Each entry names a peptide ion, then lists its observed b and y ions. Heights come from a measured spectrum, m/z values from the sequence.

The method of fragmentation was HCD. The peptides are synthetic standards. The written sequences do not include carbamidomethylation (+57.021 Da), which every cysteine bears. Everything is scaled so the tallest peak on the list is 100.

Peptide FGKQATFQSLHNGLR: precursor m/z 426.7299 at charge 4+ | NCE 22
536.29   100 <y9^2>
519.61   85 <y14^3>
462.75   45 <y8^2>
398.72   34 <y7^2>
454.73   26 <b8^2>
459.27   19 <y4>
586.81   19 <y10^2>
317.17   17 <b6^2>
357.86   17 <y9^3>
633.34   17 <b6>
596.33   15 <y5>
532.29   13 <b5>
686.36   13 <y12^2>
796.44   13 <y7>
298.67   11 <y5^2>
345.22   11 <y3>
622.33   11 <y11^2>
266.65   6 <b5^2>
355.21   6 <y6^2>
390.71   6 <b7^2>
461.25   6 <b4>
500.61   6 <y13^3>
333.19   4 <b3>
391.54   4 <y10^3>
415.88   4 <b11^3>
175.12   2 <y1>
205.10   2 <b2>

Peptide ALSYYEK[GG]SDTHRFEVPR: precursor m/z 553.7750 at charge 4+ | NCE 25
676.66   100 <y15^3>
593.29   22 <y13^3>
647.65   16 <y14^3>
889.43   12 <y13^2>
185.13   10 <b2>
622.31   8 <y10^2>
714.35   8 <y16^3>
807.90   7 <y12^2>
743.38   6 <y11^2>
521.28   3 <y8^2>
272.16   2 <b3>
495.92   2 <y11^3>
538.94   2 <y12^3>
578.80   2 <y9^2>
679.99   1 <b16^3>

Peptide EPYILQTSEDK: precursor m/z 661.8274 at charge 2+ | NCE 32
820.40   100 <y7>
579.26   38 <y5>
707.32   35 <y6>
933.49   22 <y8>
478.21   18 <y4>
1096.55   18 <y9>
262.14   12 <y2>
147.11   5 <y1>
391.18   5 <y3>
597.31   4 <y10^2>
227.10   3 <b2>
390.17   3 <b3>
503.25   2 <b4>

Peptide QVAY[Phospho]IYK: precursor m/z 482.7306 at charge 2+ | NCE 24
737.33   100 <y5>
369.17   82 <y5^2>
423.26   37 <y3>
666.29   32 <y4>
310.18   30 <y2>
147.11   23 <y1>
228.13   10 <b2>
836.40   6 <y6>
418.70   3 <y6^2>
818.35   3 <b6>

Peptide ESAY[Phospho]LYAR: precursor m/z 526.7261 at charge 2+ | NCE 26
418.69   100 <y6^2>
522.30   77 <y4>
409.22   74 <y3>
765.33   64 <y5>
246.16   41 <y2>
836.37   33 <y6>
462.20   17 <y7^2>
175.12   16 <y1>
217.08   6 <b2>
923.40   6 <y7>
531.15   2 <b4>
288.12   1 <b3>

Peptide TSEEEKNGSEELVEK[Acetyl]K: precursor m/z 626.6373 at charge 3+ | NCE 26
845.41   100 <y14^2>
545.33   56 <y4>
780.89   40 <y13^2>
658.41   37 <y5>
189.09   35 <b2>
888.93   35 <y15^2>
446.26   29 <y3>
787.46   24 <y6>
610.75   23 <b11^2>
716.37   18 <y12^2>
317.22   17 <y2>
1220.49   16 <b11>
667.29   12 <b12^2>
916.50   11 <y7>
651.85   10 <y11^2>
329.71   8 <y5^2>
546.23   8 <b10^2>
962.41   7 <b9>
1091.45   6 <b10>
147.11   5 <y1>
318.13   5 <b3>
875.37   5 <b8>
447.17   3 <b4>
1060.55   3 <y9>
273.17   2 <y4^2>
481.71   2 <b9^2>
576.21   2 <b5>
1003.53   2 <y8>
1174.59   2 <y10>
1333.58   2 <b12>

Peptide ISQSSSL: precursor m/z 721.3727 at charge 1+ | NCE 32
416.21   100 <b4>
503.25   98 <b5>
201.12   87 <b2>
219.13   74 <y2>
329.18   64 <b3>
393.20   41 <y4>
608.29   39 <y6>
590.28   38 <b6>
521.26   33 <y5>
306.17   26 <y3>
132.10   8 <y1>

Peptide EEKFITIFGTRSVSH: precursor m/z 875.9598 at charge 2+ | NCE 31
156.08   100 <y1>
1104.58   88 <y10>
890.45   79 <y8>
534.26   57 <b4>
1217.66   55 <y11>
743.38   46 <y7>
1364.73   46 <y12>
1003.53   45 <y9>
746.92   38 <y13^2>
647.34   28 <b5>
243.11   26 <y2>
387.19   13 <b3>
686.36   10 <y6>
1508.81   9 <b13>
1595.84   9 <b14>
259.09   8 <b2>
748.39   8 <b6>
798.43   8 <b14^2>
861.47   6 <b7>
585.31   5 <y5>

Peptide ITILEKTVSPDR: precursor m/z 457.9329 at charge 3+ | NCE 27
579.33   100 <y10^2>
629.85   97 <y11^2>
401.72   58 <y7^2>
522.79   53 <y9^2>
215.14   42 <b2>
674.35   32 <y6>
474.23   26 <y4>
387.20   16 <y3>
573.30   16 <y5>
802.44   16 <y7>
466.25   13 <y8^2>
175.12   11 <y1>
931.48   8 <y8>
328.22   5 <b3>
1044.57   5 <y9>

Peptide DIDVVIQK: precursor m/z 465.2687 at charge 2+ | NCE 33
701.42   100 <y6>
147.11   41 <y1>
275.17   38 <y2>
388.26   38 <y3>
229.12   36 <b2>
487.32   36 <y4>
344.15   29 <b3>
586.39   23 <y5>
443.21   6 <b4>

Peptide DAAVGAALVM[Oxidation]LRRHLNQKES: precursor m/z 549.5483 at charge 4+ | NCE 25
613.67   100 <y16^3>
646.69   41 <y17^3>
258.11   29 <b3>
670.37   27 <y18^3>
187.07   21 <b2>
357.18   7 <b4>
594.66   7 <y15^3>
570.99   5 <y14^3>
920.00   4 <y16^2>
547.31   2 <y13^3>
106.05   1 <y1>
855.98   1 <y14^2>

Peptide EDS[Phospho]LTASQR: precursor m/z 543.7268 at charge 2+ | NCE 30
562.29   100 <y5>
461.25   64 <y4>
390.21   36 <y3>
175.12   12 <y1>
675.38   10 <y6>
303.18   7 <y2>
842.38   5 <y7>
245.08   3 <b2>